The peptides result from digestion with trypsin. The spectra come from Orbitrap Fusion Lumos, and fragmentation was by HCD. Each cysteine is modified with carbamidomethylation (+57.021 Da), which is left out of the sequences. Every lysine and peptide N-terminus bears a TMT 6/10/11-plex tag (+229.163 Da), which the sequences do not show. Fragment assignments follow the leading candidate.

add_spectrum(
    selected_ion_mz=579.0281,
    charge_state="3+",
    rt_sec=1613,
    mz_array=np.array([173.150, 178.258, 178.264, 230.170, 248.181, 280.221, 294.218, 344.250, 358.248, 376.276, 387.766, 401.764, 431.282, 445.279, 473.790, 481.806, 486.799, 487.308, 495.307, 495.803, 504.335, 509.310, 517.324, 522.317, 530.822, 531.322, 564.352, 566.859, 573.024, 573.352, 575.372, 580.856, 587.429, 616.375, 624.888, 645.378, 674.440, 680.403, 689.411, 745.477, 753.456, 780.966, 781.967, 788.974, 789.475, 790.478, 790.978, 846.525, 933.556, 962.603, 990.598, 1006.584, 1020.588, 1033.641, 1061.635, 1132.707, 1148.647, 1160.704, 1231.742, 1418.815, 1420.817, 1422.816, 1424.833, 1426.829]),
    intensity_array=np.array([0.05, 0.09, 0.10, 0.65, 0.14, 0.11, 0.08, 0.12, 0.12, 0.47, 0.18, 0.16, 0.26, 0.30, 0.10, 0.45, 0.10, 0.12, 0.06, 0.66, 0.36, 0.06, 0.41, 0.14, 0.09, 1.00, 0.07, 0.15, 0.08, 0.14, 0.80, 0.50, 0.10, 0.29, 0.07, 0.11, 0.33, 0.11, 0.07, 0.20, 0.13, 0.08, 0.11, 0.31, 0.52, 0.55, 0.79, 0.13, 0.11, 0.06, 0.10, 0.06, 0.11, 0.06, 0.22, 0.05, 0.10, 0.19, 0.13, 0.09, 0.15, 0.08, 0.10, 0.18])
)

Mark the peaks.
y1: 376.276
y2: 504.335
y3: 575.372
y4: 674.440
y5: 745.477
y6: 846.525
y7: 933.556
y8: 1020.588
y9: 1148.647
b1: 587.429
b1^2: 294.218
b2^2: 358.248
b3^2: 401.764
b4^2: 445.279
b5: 990.598
b5^2: 495.803
b6: 1061.635
b6^2: 531.322
b7: 1160.704
b7^2: 580.856
b8: 1231.742
b8^2: 616.375
b9^2: 680.403
y2-NH3: 487.308
b5-H2O^2: 486.799
b6-H2O^2: 522.317
a5: 962.603
a6: 1033.641
a7: 1132.707
precursor-H2O^3: 573.024
precursor-NH3^3: 573.352
cleaved tag: 230.170

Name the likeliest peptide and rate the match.
KQSSTAVAQK
Certainty: 99%

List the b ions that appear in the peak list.
b1, b2, b3, b4, b5, b6, b7, b8 and b9.